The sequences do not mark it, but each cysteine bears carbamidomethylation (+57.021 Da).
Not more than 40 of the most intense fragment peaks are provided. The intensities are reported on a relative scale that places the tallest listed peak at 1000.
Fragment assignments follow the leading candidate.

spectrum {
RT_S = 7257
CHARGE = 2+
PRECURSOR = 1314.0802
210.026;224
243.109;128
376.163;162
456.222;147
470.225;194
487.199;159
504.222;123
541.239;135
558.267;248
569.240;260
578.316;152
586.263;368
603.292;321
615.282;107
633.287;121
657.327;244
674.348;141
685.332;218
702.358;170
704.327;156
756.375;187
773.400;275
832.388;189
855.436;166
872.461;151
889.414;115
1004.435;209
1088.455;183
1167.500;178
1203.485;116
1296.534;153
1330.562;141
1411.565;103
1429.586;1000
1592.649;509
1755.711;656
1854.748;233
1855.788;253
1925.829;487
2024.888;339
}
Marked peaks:
1088.455,y9+
1203.485,y10+
1429.586,y12+
1592.649,y13+
1755.711,y14+
1925.829,y16+
2024.888,y17+
376.163,b4+
504.222,b5+
603.292,b6+
702.358,b7+
773.400,b8+
872.461,b9+
1411.565,y12-H2O+
1004.435,y17-NH3++
487.199,b5-NH3+
586.263,b6-NH3+
685.332,b7-NH3+
756.375,b8-NH3+
855.436,b9-NH3+
243.109,int(NQ)
470.225,int(PEDK)
633.287,int(PEDKY)
704.327,int(PEDKYA)
Candidate: FGGNQVVAVYYPEDKYAQGDYED (0.90)
Formula: C119H163N27O41
Intensity explained: 69%
Bonds covered: 10 of 22
Precursor neutral mass: 2626.146 Da
Order taken from the database: F1-N4, P12-E13, K15-D23

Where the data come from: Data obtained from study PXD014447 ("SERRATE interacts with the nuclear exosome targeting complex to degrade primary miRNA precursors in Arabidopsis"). Taxon: Arabidopsis thaliana. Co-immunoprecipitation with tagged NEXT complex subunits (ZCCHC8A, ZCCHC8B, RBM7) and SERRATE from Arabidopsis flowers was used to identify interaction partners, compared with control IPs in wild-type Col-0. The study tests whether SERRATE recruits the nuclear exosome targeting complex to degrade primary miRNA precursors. Proteins were proteolysed with trypsin. Instrument = Q Exactive.